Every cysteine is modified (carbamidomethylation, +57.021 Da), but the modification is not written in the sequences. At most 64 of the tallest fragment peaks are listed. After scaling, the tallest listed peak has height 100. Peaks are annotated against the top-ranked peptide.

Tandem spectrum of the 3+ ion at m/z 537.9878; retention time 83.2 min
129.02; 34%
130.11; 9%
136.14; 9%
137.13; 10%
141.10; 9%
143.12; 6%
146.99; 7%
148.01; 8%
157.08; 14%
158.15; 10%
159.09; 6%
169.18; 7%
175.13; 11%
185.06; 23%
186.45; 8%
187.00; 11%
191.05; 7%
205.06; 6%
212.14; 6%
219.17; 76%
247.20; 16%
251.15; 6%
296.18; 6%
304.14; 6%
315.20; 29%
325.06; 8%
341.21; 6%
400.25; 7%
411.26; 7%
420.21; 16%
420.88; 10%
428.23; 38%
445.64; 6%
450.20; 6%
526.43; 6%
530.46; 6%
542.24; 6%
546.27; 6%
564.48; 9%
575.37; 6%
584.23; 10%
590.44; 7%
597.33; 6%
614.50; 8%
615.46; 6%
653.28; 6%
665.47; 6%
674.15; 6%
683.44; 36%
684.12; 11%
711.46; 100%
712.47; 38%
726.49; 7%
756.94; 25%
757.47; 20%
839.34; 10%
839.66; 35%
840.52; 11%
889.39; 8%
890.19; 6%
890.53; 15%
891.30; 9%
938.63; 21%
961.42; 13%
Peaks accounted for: y7 (711.46), a2 (219.17), y7 13C (712.47), y13(2+) (683.44), y8 (839.66), y14(2+) (756.94), y9 (938.63), y8(2+) (420.21), b2 (247.20), y1-18 (157.08), y1 (175.13), y8 13C (840.52), y6 (614.50), y11(2+) (590.44), b3 (304.14), y10(2+) (526.43)
Match: VFGEQLVKPGGIIVR
Chance of being right: 99%
Molecular formula: C75H126N20O19
Theoretical neutral mass: 1610.9508 Da
Mass error: -5.7 ppm
Intensity explained: 47%
Bond coverage: 10 of 14
Protein match: Large ribosomal subunit protein bL27c (AB1Y20_014305, A0AB34IEK9)
Residues: 56-70
Species: Prymnesium parvum
Observed mass: 1610.942 Da

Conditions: The sample is from Prymnesium parvum. Experimental condition: strain: 12B1; material: lyophilized cell pellet; extract: tryptic peptides (urea/SDS lysate). For digestion, trypsin was used. The fragmentation method was HCD, and the measurements were made on Orbitrap Fusion. Fragments were measured at unit resolution, so match them within 0.5 m/z.